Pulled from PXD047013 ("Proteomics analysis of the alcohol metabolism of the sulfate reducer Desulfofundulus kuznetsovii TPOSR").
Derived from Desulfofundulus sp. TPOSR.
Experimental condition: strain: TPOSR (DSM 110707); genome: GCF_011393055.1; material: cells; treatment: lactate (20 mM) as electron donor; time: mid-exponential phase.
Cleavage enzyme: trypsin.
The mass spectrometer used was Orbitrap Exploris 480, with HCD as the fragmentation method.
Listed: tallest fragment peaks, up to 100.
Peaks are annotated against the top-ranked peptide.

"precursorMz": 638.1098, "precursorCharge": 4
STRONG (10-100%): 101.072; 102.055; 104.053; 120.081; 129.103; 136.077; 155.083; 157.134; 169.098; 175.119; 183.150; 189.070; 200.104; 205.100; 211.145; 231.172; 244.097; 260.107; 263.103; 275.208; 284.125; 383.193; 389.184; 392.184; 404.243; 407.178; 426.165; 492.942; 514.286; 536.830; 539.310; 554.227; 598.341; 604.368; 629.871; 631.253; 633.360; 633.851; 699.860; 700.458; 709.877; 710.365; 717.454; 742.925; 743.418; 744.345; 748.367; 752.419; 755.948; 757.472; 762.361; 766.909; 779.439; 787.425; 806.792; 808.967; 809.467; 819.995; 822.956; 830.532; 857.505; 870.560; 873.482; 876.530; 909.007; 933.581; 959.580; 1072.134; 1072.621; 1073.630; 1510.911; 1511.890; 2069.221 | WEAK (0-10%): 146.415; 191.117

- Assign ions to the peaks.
  275.21 [y2 +KK], 604.37 [y5 +ETV], 717.45 [y6 +I], 830.53 [y7 +L], 755.95 [y13++], 820.00 [y14++ +K], 876.53 [y15++ +L], 1072.13 [y18++ +DYL], 806.79 [y21+++ +GAF], 189.07 [b2 +MG], 260.11 [b3 +A], 407.18 [b4 +F], 129.10 [y1-H2O], 633.85 [precursor-NH3++++], 392.18 [int DYL], 426.17 [int FDY], 101.07 [imm Q], 102.06 [imm E], 104.05 [imm M], 120.08 [imm F], 136.08 [imm Y]

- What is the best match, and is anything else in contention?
  MGAFDYLLKPLQINDLIETVKK, 99%

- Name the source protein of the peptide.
  Stage 0 sporulation protein A homolog (SAMN02745219_00223, A0A1M6APD8, Desulfofundulus thermosubterraneus), residues 95 to 116.

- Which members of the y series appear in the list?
  y2, y5, y6, y7, y13, y14, y15, y18 and y21.

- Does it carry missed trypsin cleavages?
  Cleavage did not occur after K21; the total is 1.